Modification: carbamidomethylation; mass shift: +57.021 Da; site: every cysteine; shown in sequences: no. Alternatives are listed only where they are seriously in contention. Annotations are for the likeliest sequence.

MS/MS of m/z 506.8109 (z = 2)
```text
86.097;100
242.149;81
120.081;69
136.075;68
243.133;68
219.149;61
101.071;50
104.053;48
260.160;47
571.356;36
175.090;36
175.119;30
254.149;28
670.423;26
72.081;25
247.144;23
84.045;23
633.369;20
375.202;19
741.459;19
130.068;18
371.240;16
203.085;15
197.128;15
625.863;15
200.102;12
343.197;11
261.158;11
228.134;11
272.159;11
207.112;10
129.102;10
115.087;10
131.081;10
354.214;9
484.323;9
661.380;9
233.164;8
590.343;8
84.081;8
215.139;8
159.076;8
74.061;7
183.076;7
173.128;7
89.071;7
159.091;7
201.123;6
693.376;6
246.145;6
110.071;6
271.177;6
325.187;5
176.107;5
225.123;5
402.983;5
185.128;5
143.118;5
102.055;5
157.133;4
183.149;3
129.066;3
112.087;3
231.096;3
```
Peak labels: 175.119 is y1 +R, 371.240 is y3 +PV, 484.323 is y4 +I, 571.356 is y5 +S, 670.423 is y6 +V, 741.459 is y7 +A, 159.076 is b2 +AS, 272.159 is b3 +L, 343.197 is b4 +A, 354.214 is y3-NH3, 254.149 is b3-H2O, 325.187 is b4-H2O, 131.081 is a2, 72.081 is Imm-V, 86.097 is Imm-L/I, 112.087 is Imm-R-NH3
First choice: ASLAVSIPVR
ID confidence: 0.99
Mods: none
Formula: C45H81N13O13
Theoretical neutral mass: 1011.6077 Da
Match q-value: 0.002
Neutral mass: 1011.607 Da

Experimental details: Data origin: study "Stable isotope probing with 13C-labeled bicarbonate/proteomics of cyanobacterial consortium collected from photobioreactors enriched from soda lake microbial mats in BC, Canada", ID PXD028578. The sample was prepared from Phormidium sp. OSCR. Conditions of this sample: material: cell pellet; treatment: 13C-bicarbonate (2% 13C); setting: stirred photobioreactor, 16:8 h light:dark. Digestion enzyme: trypsin. Instrument: Q Exactive (fragmentation by HCD).